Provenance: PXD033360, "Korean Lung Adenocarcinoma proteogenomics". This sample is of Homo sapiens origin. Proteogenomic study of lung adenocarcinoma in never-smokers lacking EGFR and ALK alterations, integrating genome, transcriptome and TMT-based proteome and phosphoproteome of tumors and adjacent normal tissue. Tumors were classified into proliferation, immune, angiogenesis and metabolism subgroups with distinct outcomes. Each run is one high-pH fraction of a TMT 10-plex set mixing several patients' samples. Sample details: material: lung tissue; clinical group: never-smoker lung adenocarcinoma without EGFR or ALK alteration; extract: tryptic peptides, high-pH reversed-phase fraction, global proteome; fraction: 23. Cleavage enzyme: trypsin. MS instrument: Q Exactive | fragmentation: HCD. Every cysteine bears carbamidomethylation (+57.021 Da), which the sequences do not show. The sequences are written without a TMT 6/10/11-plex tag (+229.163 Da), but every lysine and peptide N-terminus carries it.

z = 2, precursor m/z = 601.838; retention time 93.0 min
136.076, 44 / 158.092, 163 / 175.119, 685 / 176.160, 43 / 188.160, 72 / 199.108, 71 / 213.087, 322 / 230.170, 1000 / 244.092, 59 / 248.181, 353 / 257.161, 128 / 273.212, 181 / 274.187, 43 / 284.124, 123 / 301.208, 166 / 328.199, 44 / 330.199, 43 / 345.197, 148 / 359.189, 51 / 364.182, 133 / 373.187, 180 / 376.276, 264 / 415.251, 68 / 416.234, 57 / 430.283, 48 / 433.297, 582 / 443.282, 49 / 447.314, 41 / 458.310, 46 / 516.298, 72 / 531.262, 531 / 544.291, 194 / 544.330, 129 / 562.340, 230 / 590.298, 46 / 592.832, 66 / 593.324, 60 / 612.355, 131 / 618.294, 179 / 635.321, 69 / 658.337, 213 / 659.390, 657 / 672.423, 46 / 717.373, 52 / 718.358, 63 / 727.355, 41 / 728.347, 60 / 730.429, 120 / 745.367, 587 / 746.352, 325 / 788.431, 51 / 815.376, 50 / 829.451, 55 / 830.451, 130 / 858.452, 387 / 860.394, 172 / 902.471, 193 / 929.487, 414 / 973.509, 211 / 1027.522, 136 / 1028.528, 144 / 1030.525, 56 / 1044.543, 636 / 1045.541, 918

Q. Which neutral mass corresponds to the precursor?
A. (m/z − 1.00728) × 2 = 1201.661 Da.

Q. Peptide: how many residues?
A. Residue count: 9.

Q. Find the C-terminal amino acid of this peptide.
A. That is arginine (R).

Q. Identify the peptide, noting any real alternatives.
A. ANENSLAVR
Assignment confidence: confident
Alternatives: none found

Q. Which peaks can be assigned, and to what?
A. 158.092 -> y1-NH3 | 175.119 -> y1 | 230.170 -> intact tag | 257.161 -> y2-NH3 | 273.212 -> a1 | 274.187 -> y2 | 301.208 -> b1 | 328.199 -> y3-NH3 | 330.199 -> y6++ | 415.251 -> b2 | 458.310 -> y4 | 516.298 -> a3 | 544.291 -> b3 | 592.832 -> precursor-H2O++ | 593.324 -> precursor-NH3++ | 658.337 -> b4 | 659.390 -> y6 | 717.373 -> a5 | 727.355 -> b5-H2O | 728.347 -> b5-NH3 | 745.367 -> b5 | 788.431 -> y7 | 858.452 -> b6 | 902.471 -> y8 | 929.487 -> b7

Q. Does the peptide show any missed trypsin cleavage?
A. The peptide contains none.